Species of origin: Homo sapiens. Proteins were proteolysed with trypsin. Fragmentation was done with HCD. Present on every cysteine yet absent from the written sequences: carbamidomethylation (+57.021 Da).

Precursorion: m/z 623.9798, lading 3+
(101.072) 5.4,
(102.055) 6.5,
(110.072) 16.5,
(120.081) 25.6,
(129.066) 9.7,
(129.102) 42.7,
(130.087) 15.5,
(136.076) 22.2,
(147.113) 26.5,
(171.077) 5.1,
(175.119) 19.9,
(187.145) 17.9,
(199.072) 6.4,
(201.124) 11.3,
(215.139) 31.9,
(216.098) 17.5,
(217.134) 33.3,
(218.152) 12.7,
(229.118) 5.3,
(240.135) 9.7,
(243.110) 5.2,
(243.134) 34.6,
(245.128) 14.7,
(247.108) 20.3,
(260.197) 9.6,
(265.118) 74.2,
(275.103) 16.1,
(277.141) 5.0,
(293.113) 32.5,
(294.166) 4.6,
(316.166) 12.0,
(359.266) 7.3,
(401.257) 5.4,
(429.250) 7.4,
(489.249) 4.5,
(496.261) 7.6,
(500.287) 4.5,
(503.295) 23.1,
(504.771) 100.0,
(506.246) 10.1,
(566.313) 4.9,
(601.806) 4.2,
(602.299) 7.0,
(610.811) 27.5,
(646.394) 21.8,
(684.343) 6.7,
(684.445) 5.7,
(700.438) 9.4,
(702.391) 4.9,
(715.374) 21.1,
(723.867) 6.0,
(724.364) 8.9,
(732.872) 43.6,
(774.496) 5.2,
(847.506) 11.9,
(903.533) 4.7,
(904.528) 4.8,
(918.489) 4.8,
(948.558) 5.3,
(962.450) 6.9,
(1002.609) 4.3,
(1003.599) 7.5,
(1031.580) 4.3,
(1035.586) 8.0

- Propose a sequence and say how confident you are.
  EYIPFPDHRPDQISR
Chance of being right: 0.99

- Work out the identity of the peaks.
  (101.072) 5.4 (imm. Q),
(102.055) 6.5 (a1),
(110.072) 16.5 (imm. H),
(120.081) 25.6 (imm. F),
(129.066) 9.7 (none),
(129.102) 42.7 (none),
(130.087) 15.5 (none),
(136.076) 22.2 (imm. Y),
(147.113) 26.5 (none),
(171.077) 5.1 (none),
(175.119) 19.9 (y1),
(187.145) 17.9 (none),
(199.072) 6.4 (none),
(201.124) 11.3 (internal IS),
(215.139) 31.9 (none),
(216.098) 17.5 (none),
(217.134) 33.3 (none),
(218.152) 12.7 (none),
(229.118) 5.3 (none),
(240.135) 9.7 (none),
(243.110) 5.2 (none),
(243.134) 34.6 (none),
(245.128) 14.7 (y2-NH3),
(247.108) 20.3 (none),
(260.197) 9.6 (none),
(265.118) 74.2 (a2),
(275.103) 16.1 (b2-H2O),
(277.141) 5.0 (none),
(293.113) 32.5 (b2),
(294.166) 4.6 (internal HR),
(316.166) 12.0 (none),
(359.266) 7.3 (none),
(401.257) 5.4 (none),
(429.250) 7.4 (none),
(489.249) 4.5 (none),
(496.261) 7.6 (y8-NH3^2),
(500.287) 4.5 (none),
(503.295) 23.1 (y4),
(504.771) 100.0 (y8^2),
(506.246) 10.1 (internal PDHR),
(566.313) 4.9 (none),
(601.806) 4.2 (y10-H2O^2),
(602.299) 7.0 (y10-NH3^2),
(610.811) 27.5 (y10^2),
(646.394) 21.8 (none),
(684.343) 6.7 (y11^2),
(684.445) 5.7 (none),
(700.438) 9.4 (none),
(702.391) 4.9 (none),
(715.374) 21.1 (y6),
(723.867) 6.0 (y12-H2O^2),
(724.364) 8.9 (y12-NH3^2),
(732.872) 43.6 (y12^2),
(774.496) 5.2 (none),
(847.506) 11.9 (none),
(903.533) 4.7 (none),
(904.528) 4.8 (none),
(918.489) 4.8 (none),
(948.558) 5.3 (none),
(962.450) 6.9 (none),
(1002.609) 4.3 (none),
(1003.599) 7.5 (none),
(1031.580) 4.3 (none),
(1035.586) 8.0 (none)